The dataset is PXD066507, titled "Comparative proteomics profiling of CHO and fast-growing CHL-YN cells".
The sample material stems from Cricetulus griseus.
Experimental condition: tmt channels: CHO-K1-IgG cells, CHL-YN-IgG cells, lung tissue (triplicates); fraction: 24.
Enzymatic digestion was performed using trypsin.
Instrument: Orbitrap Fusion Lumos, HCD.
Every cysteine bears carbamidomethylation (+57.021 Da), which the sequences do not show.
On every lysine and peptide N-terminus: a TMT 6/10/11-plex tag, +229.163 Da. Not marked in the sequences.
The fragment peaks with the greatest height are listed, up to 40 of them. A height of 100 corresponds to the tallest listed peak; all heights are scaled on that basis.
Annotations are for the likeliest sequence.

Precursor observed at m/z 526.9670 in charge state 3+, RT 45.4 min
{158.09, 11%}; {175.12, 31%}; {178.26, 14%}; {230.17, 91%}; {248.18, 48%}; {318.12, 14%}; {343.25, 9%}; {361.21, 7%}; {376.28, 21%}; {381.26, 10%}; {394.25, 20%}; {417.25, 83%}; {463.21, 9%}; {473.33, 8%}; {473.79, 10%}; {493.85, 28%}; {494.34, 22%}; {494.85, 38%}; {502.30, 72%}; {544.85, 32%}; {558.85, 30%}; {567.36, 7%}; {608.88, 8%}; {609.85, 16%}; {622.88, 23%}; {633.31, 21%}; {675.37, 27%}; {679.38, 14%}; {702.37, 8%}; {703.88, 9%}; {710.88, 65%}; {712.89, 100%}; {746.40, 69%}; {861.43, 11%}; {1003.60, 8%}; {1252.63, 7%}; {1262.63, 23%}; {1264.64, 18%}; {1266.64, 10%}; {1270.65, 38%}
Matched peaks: 175.12 y1; 463.21 y3; 633.31 y5; 746.40 y6; 861.43 y7; 609.85 y8(2+); 361.21 b1; 417.25 b3(2+); 473.79 b4(2+); 1003.60 b5; 502.30 b5(2+); 558.85 b6(2+); 622.88 b7(2+); 158.09 y1-NH3; 318.12 y2-NH3; 230.17 intact tag
Matches:
#1 MKDLGIQCR (99%)
Mods: only the fixed ones
Elemental formula: C61[13C]8H121N17[15N]2O18S2
Theoretical neutral mass: 1577.8787 Da
From protein: Elongator complex protein 3 (Elp3, G3I6L2)
Position in protein: 400-408
Taxon: Cricetulus griseus
Order not fixed by the main ion series: none